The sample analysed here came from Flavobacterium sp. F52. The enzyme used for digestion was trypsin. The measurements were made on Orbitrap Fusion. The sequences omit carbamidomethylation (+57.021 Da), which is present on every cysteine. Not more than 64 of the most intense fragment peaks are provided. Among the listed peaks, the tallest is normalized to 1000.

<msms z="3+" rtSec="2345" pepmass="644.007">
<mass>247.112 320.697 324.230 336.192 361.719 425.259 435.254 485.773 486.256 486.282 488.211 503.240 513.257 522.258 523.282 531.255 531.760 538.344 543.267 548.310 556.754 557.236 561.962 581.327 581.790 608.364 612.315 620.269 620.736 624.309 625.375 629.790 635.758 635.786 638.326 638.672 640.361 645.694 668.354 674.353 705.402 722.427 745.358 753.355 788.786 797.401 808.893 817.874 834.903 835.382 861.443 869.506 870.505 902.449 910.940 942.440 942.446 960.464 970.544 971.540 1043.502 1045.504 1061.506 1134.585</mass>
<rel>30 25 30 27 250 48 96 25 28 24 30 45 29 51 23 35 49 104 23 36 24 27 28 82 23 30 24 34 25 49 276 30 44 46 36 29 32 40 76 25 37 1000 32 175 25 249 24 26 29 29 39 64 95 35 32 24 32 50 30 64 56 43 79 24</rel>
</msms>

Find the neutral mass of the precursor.
Multiplying (m/z − 1.00728) by 3 gives a neutral mass of 1928.999 Da.

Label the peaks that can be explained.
{"324.230": "b3", "361.719": "y6++", "425.259": "y3", "435.254": "y7++", "485.773": "y8++", "538.344": "y4", "581.327": "b5", "625.375": "y5", "638.326": "prec-NH3+++", "640.361": "a6", "668.354": "b6", "705.402": "y6-NH3", "722.427": "y6", "797.401": "b7", "869.506": "y7", "942.446": "b8-H2O", "960.464": "b8", "970.544": "y8", "1043.502": "b9-H2O", "1061.506": "b9"}

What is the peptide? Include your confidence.
- PLIEQSEYTFPSIIHR - 99%

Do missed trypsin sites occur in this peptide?
There are none.

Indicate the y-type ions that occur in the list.
y3, y4, y5, y6, y7 and y8.

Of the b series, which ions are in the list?
b3, b5, b6, b7, b8 and b9.